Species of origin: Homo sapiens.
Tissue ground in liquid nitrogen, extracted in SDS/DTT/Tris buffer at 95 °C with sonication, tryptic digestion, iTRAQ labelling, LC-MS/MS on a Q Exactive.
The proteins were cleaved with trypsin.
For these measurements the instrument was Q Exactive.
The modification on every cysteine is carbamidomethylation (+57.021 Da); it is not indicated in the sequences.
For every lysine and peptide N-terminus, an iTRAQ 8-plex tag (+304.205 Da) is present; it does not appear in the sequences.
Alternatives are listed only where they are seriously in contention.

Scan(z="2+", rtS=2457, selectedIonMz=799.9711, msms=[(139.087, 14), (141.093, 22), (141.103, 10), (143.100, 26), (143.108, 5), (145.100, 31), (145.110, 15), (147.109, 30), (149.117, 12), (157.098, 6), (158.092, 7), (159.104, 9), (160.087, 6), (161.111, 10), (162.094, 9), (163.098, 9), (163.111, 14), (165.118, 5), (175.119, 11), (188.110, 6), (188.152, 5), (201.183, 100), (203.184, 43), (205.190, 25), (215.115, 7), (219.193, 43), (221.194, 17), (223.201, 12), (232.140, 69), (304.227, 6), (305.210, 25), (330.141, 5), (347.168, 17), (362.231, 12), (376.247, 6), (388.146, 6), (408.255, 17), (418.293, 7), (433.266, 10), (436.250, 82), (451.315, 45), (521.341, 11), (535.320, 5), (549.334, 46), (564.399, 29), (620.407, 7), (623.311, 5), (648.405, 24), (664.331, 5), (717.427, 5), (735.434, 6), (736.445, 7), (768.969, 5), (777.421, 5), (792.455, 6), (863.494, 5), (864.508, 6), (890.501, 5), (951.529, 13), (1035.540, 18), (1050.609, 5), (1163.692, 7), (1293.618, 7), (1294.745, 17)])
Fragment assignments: 451.315 -> y1, 564.399 -> y2, 736.445 -> y4, 864.508 -> y6, 951.529 -> y7, 1050.609 -> y8, 1163.692 -> y9, 436.250 -> b1, 549.334 -> b2, 648.405 -> b3, 735.434 -> b4, 792.455 -> b5, 863.494 -> b6, 1035.540 -> b8, 717.427 -> b4-H2O, 408.255 -> a1, 521.341 -> a2, 620.407 -> a3, 305.210 -> cleaved tag
Match: MLVSGAGDIK
Reliability: firm, 99%
Runners-up: none close
Cleavages seen: 8 of 9; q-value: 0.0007; Measured neutral mass: 1597.928 Da